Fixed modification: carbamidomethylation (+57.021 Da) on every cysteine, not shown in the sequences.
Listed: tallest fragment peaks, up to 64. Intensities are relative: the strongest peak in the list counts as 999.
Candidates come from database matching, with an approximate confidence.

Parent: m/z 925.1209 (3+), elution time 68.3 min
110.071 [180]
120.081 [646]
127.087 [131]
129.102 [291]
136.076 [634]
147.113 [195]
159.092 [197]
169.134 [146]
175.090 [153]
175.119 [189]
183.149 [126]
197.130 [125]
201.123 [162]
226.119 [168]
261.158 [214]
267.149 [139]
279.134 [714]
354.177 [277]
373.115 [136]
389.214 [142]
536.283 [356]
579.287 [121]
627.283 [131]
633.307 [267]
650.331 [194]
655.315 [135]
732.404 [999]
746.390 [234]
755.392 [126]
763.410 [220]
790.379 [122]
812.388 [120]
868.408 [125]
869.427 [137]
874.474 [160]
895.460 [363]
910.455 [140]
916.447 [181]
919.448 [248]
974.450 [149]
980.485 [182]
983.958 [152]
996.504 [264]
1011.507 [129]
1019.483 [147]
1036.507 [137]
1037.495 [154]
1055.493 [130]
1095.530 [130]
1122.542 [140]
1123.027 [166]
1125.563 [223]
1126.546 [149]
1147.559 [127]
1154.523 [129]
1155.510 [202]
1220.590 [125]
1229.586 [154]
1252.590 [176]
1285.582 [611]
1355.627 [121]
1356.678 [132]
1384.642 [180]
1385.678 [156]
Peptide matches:
1. FFGNLAIADSPQQVCETYPVFQNK (highly likely)
PTMs: only the fixed ones
Theoretical neutral mass: 2772.3218 Da
Precursor mass error: +6.9 ppm
Bonds covered: 14 of 23
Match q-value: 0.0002
Neutral mass: 2772.341 Da
Peak annotations:
732.40: y6
120.08: imm(F)
136.08: imm(Y)
1285.58: y10
895.46: y7
536.28: y4
129.10: y1-18
354.18: internal-PQQ
633.31: b6-17
996.50: y8
919.45: precursor-17^3+
746.39: b7-17
1125.56: y9
763.41: b7
261.16: y2
147.11: y1
650.33: b6
1384.64: y11
226.12: internal-PQ
1019.48: b10-17
169.13: internal-PV-28
389.21: y3
267.15: a2
869.43: y14^2+
1036.51: b10
197.13: internal-PV
579.29: b5
812.39: y13-17^2+

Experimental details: The biological material was derived from Scophthalmus maximus. Conditions of this sample: material: liver lipid droplets; time: 48 hours post-injection; treatment: PBS injection (control). Peptides were generated by digestion with trypsin. Instrument: Q Exactive HF, HCD.